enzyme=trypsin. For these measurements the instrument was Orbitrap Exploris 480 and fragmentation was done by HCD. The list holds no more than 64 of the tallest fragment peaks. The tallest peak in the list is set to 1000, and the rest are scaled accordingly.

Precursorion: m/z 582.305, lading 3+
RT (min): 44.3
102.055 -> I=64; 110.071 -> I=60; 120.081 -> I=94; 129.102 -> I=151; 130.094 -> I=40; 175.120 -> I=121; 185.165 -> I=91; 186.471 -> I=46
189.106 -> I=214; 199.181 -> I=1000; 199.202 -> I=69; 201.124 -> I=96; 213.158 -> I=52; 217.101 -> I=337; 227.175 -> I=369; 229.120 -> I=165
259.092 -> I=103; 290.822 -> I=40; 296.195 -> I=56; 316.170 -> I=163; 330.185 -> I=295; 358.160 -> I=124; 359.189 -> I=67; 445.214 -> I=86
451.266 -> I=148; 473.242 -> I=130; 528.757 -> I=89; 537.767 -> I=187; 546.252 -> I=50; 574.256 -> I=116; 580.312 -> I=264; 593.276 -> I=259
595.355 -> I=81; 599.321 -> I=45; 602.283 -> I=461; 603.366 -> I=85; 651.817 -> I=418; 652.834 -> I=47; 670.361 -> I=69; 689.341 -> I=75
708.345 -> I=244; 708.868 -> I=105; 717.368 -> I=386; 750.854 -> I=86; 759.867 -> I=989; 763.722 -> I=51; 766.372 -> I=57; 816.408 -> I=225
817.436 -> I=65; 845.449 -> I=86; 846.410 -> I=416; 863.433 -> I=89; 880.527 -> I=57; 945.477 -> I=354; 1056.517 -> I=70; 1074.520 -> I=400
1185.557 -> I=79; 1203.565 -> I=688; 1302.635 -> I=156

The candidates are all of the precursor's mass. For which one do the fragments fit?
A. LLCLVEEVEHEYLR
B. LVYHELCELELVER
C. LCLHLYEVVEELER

A
Per candidate, the matched b and y ions number 18 for A, 3 for B and 4 for C.

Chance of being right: 99%
Peak labels:
- immonium E, 102.055
- immonium H, 110.071
- y1, 175.120
- int LV-28, 185.165
- int LC-28, 189.106
- a2, 199.181
- int VE-28, 201.124
- int LV, 213.158
- int LC, 217.101
- b2, 227.175
- int VE, 229.120
- int EE, 259.092
- int CLV, 316.170
- b3, 330.185
- int VEE, 358.160
- y5^2, 359.189
- int CLVE, 445.214
- y3, 451.266
- y7^2, 473.242
- y8-18^2, 528.757
- y8^2, 537.767
- y4, 580.312
- y9-18^2, 593.276
- y9^2, 602.283
- y10^2, 651.817
- y5, 717.368
- y12-18^2, 750.854
- y12^2, 759.867
- y13^2, 816.408
- y6, 846.410
- y7, 945.477
- y8-18, 1056.517
- y8, 1074.520
- y9-18, 1185.557
- y9, 1203.565
- y10, 1302.635